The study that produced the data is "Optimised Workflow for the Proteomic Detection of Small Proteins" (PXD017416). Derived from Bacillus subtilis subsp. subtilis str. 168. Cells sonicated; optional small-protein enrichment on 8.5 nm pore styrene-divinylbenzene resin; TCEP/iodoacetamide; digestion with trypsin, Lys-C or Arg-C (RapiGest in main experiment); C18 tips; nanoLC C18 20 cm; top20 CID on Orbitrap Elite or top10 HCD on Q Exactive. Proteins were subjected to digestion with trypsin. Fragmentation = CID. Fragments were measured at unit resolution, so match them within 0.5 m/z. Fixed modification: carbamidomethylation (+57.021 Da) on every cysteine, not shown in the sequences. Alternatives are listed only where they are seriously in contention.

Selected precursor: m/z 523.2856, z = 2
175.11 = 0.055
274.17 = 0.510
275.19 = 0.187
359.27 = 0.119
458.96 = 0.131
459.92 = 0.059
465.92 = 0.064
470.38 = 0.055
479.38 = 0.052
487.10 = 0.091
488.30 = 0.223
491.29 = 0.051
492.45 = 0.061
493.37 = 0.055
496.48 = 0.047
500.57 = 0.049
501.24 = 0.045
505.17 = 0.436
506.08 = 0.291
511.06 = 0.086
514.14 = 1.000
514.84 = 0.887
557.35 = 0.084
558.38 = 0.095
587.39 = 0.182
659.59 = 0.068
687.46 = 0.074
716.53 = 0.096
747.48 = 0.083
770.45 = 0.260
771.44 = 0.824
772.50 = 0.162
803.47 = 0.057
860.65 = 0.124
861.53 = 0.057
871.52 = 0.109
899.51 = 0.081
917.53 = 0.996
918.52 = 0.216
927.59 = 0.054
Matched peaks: y1 +R at 175.11; y3 +AL at 359.27; y4 +E at 488.30; y5 +V at 587.39; y6 +E at 716.53; y7 +S at 803.47; y8 +G at 860.65; y9 +G at 917.53; b6 at 558.38; b7 +E at 687.46; b9 +AL at 871.52; y4-H2O at 470.38; y9-H2O at 899.51; precursor-H2O 2+ at 514.14; y8 isotope at 861.53; y9 isotope at 918.52
Putative peptide: KGGSEVEALR
Confidence: 99%
Modifications: none | Precursor mass error: +0.3 ppm | Matched intensity: 43% | Protein: Small ribosomal subunit protein uS3 (rpsC, P21465) | Location: 78-87 | Neutral mass: 1044.557 Da